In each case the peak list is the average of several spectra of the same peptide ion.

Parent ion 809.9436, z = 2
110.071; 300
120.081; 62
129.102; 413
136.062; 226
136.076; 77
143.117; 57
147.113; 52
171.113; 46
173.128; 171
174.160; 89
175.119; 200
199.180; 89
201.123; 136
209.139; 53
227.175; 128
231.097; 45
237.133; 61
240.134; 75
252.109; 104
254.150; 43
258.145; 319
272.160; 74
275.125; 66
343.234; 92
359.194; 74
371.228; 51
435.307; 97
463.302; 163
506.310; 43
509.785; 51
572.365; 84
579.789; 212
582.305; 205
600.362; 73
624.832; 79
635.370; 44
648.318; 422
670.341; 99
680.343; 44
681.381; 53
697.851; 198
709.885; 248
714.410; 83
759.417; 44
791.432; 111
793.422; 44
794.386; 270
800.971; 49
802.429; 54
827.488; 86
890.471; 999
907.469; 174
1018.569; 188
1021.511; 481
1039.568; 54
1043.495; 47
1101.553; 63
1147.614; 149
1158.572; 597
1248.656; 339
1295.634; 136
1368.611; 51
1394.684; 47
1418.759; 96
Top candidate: TVGITEKPSAEFLAR (0.99)
Elemental formula: C72H119N19O23 | Calculated monoisotopic mass: 1617.8726 Da | Matched intensity: 39% | Backbone bonds with an ion: 10 of 14 | From protein: Protein YdeP (ydeP, P77561) | Taxon: Escherichia coli
Peak assignments: 890.471 -> y8; 1248.656 -> y11; 258.145 -> b3; 709.885 -> y13^2; 175.119 -> y1; 1018.569 -> y9; 173.128 -> a2; 1147.614 -> y10; 201.123 -> b2; 1418.759 -> y13; 343.234 -> a4; 624.832 -> y11^2; 240.134 -> b3-H2O; 272.160 -> int(GIT); 359.194 -> int(TEK); 120.081 -> imm F; 681.381 -> y12^2; 509.785 -> y9^2; 371.228 -> b4; 793.422 -> y7; 759.417 -> y14^2; 254.150 -> int(GIT-H2O); 506.310 -> y4

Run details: The sample was obtained from Escherichia coli. The fragmentation method was HCD.